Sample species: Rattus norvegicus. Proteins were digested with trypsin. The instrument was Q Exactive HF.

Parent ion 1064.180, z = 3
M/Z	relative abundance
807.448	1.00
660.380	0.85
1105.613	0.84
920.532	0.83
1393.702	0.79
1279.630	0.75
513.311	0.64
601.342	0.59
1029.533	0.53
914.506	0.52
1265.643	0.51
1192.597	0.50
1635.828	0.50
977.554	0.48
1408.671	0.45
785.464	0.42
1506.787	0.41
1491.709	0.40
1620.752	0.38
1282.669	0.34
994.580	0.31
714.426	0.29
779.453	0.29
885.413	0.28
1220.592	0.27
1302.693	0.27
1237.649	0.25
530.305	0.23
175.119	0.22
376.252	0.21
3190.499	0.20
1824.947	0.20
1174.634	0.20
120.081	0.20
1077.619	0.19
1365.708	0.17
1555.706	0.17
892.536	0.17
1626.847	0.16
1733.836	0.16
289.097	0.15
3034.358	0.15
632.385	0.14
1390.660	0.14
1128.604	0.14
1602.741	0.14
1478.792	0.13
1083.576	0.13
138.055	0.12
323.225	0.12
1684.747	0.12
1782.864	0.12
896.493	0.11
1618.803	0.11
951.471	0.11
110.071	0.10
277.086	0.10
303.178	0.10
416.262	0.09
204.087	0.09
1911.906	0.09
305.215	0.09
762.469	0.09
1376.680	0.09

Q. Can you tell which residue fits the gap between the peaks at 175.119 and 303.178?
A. Difference 128.059, in line with glutamine (Q) (residue mass 128.059).

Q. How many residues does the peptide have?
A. It has 24 residues.

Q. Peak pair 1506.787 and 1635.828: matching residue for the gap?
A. Observed 129.041, residue mass 129.043, matched to glutamate (E).

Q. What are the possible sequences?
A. {"(tmtpro)-AHFFLGQC(cam)QLEM(ox)ESYDEAIANLQR": "99%"}

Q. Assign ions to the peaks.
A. 807.448 [b4], 660.380 [b3], 1105.613 [b7], 920.532 [b5], 1393.702 [b9], 1279.630 [y11], 513.311 [b2], 601.342 [y5], 1029.533 [y9], 914.506 [y8], 1265.643 [b8], 1192.597 [y10], 1635.828 [b11], 977.554 [b6], 1408.671 [y12], 785.464 [y7], 1506.787 [b10], 1491.709 [y13-CH4SO], 1620.752 [y14-CH4SO], 714.426 [y6], 779.453 [a4], 1237.649 [a8], 530.305 [y4], 175.119 [y1], 376.252 [b1], 120.081 [F immonium], 1077.619 [a7], 1365.708 [a9], 1555.706 [y13], 892.536 [a5], 1733.836 [y15-CH4SO], 289.097 [int QC(cam)], 632.385 [a3], 1390.660 [y12-H2O], 1478.792 [a10], 1684.747 [y14], 1782.864 [b12], 896.493 [y8-H2O], 1618.803 [b11-NH3], 110.071 [H immonium], 277.086 [int EM(ox)], 303.178 [y2], 416.262 [y3], 1911.906 [b13], 305.215 [tag ion], 1376.680 [b9-NH3]

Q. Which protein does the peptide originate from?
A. E3 ubiquitin-protein ligase CHIP (Stub1, A6HD62), residues 97 to 120.

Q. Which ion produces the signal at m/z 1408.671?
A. m/z 1408.671: y12, the last 12 residues (ESYDEAIANLQR), charge 1+.

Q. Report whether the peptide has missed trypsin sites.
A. Missed cleavages: none.

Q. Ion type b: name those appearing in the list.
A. b1, b2, b3, b4, b5, b6, b7, b8, b9, b10, b11, b12 and b13.